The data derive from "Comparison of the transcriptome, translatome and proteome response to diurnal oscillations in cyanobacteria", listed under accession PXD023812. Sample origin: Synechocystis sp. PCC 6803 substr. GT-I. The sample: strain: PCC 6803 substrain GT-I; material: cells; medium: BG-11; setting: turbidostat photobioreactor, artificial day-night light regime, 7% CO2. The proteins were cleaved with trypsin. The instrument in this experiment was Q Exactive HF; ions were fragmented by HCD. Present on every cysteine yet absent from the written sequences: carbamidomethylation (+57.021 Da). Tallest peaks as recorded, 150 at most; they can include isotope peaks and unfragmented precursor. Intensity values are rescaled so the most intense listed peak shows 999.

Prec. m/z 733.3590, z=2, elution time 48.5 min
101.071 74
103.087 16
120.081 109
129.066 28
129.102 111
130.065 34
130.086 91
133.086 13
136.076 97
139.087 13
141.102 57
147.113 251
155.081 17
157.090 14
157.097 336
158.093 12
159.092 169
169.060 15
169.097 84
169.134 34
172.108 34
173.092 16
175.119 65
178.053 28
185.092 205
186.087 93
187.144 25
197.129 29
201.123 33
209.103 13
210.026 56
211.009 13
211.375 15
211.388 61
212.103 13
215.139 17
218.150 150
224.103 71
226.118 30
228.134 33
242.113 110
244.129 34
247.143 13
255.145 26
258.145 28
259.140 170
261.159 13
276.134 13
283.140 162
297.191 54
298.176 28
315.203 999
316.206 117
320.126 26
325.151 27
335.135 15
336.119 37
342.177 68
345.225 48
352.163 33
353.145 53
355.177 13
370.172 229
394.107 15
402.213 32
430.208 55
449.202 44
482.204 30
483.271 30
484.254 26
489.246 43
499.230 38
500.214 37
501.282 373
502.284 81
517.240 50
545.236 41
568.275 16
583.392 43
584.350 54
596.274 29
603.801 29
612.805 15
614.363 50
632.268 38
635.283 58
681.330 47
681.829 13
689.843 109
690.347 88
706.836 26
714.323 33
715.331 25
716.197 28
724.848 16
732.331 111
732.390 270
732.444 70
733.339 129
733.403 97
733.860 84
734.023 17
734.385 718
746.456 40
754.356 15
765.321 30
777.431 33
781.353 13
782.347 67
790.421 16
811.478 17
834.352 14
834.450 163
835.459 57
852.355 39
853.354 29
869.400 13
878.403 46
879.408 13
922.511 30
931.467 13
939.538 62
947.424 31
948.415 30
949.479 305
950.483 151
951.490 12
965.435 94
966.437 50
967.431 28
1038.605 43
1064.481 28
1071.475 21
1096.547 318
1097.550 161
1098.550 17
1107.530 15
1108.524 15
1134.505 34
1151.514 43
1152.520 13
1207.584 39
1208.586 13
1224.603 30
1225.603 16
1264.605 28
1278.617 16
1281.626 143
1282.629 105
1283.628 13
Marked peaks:
147.113 → y1
218.150 → y2
315.203 → y3
501.282 → y4
614.363 → y5
777.431 → y6
834.450 → y7
949.479 → y8
1096.547 → y9
1224.603 → y10
612.805 → y10++
1281.626 → y11
689.843 → y12++
185.092 → b2
242.113 → b3
370.172 → b4
517.240 → b5
632.268 → b6
852.355 → b8
965.435 → b9
1151.514 → b10
129.102 → y1-H2O
130.086 → y1-NH3
201.123 → y2-NH3
297.191 → y3-H2O
298.176 → y3-NH3
483.271 → y4-H2O
484.254 → y4-NH3
1207.584 → y10-NH3
1264.605 → y11-NH3
681.330 → y12-NH3++
224.103 → b3-H2O
352.163 → b4-H2O
353.145 → b4-NH3
499.230 → b5-H2O
500.214 → b5-NH3
947.424 → b9-H2O
948.415 → b9-NH3
157.097 → a2
342.177 → a4
489.246 → a5
724.848 → parent-NH3++
141.102 → internal-PA-CO
155.081 → internal-PG
158.093 → internal-GQ-CO
169.097 → internal-PA
186.087 → internal-GQ
276.134 → internal-QF
283.140 → internal-PGQ
320.126 → internal-FN(+0.98)G
336.119 → internal-N(+0.98)GY
355.177 → internal-WPA
430.208 → internal-PGQF
449.202 → internal-N(+0.98)GYI
545.236 → internal-PGQFN(+0.98)
101.071 → immonium Q
120.081 → immonium F
136.076 → immonium Y
159.092 → immonium W
316.206 → y3 M+1
502.284 → y4 M+1
681.829 → y12-NH3++ M+1
690.347 → y12++ M+1
835.459 → y7 M+1
853.354 → b8 M+1
950.483 → y8 M+1
951.490 → y8 M+2
966.437 → b9 M+1
1097.550 → y9 M+1
1098.550 → y9 M+2
1152.520 → b10 M+1
1208.586 → y10-NH3 M+1
1225.603 → y10 M+1
1282.629 → y11 M+1
1283.628 → y11 M+2
Assignment: SPGQFN(+0.98)GYIWPAK
P(correct): 0.99
Modifications: deamidation on N6
Chemical formula: C70H96N16O19
Matched intensity: 67%
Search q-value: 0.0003
Protein match: Lipoprotein NlpD (nlpD, P74517)
Species: Synechocystis sp.
Measured neutral mass: 1464.703 Da
Residues the ladder does not order: none